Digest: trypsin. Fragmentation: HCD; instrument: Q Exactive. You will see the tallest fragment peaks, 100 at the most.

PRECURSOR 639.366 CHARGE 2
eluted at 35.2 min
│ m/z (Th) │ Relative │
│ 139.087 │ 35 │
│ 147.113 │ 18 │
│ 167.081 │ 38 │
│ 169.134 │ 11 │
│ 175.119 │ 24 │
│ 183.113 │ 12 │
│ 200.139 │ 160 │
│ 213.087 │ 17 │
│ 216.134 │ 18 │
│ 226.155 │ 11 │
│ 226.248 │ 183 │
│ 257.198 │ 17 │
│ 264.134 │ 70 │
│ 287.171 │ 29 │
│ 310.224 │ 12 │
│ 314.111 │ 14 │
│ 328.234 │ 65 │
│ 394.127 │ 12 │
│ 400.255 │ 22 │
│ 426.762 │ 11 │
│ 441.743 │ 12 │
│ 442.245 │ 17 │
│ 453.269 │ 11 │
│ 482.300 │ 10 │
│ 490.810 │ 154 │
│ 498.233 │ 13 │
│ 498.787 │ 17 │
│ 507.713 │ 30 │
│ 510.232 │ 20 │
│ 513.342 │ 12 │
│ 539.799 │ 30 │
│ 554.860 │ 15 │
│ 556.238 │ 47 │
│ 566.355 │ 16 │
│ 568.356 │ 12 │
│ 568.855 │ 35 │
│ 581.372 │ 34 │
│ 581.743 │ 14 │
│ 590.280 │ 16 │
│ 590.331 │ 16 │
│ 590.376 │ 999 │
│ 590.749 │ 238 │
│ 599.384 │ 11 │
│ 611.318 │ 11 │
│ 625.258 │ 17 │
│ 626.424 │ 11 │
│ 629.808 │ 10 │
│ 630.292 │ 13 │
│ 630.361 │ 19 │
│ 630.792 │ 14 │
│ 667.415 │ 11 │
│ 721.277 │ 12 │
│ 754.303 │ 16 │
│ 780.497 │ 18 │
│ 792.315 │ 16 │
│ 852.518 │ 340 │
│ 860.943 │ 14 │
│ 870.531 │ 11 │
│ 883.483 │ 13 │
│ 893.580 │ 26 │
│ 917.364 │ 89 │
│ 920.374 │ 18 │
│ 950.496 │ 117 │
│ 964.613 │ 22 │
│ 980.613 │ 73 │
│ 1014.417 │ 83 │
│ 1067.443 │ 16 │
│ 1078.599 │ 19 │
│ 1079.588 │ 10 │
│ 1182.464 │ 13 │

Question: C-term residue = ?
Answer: Lysine, K.

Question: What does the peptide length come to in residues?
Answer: Its length is 11 residues.

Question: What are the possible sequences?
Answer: {"AKKPEILLAS(ph)K": "99%"}

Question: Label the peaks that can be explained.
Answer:
- y1, 147.113
- y2, 314.111
- y4, 498.233
- y5, 611.318
- y8, 950.496
- y9, 1078.599
- y9++, 539.799
- b2, 200.139
- b3, 328.234
- b6, 667.415
- b7, 780.497
- b8, 893.580
- b9, 964.613
- y2-H3PO4, 216.134
- y3-H3PO4, 287.171
- y4-H3PO4, 400.255
- y5-H3PO4, 513.342
- y6-H3PO4, 626.424
- y8-H3PO4, 852.518
- y8-H3PO4++, 426.762
- y9-H3PO4, 980.613
- y9-H3PO4++, 490.810
- y10-H3PO4++, 554.860
- b2-NH3, 183.113
- b3-H2O, 310.224
- precursor-H3PO4++, 590.376
- precursor-H2O++, 630.361
- internal-KP, 226.155
- internal-KK, 257.198
- internal-PEIL, 453.269
- internal-PEILL, 566.355